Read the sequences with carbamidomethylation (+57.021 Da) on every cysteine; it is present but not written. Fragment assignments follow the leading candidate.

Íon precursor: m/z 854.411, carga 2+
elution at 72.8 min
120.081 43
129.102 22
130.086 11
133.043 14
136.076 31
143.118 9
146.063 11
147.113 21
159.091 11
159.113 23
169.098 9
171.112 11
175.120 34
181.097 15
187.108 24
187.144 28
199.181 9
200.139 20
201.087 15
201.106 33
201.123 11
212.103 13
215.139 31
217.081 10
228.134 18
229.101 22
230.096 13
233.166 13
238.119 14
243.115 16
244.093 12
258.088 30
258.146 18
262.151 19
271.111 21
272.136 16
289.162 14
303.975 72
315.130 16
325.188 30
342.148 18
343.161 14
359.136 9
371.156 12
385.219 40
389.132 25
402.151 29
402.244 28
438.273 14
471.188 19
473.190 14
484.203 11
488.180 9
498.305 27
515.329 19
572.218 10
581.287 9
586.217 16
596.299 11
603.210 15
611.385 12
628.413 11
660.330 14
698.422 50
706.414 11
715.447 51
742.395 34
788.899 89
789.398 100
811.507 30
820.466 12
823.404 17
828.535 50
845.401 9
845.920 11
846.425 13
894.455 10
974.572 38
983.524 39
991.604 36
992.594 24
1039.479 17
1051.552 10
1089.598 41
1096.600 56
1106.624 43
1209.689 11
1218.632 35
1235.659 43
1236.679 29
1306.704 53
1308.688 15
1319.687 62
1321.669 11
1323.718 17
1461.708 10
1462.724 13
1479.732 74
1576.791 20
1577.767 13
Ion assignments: none
Match: none found
Precursor neutral mass: 1706.807 Da

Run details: Derived from Homo sapiens. Sample conditions: strain: RD cell line; EV-A71 strain H; material: cells; medium: DMEM with 2% FBS; treatment: EV-A71 infection + vehicle (PBS); dose: MOI 0.01; time: 24 h. Peptides were generated by digestion with trypsin. Instrument used: Q Exactive HF. Fragmentation used: HCD.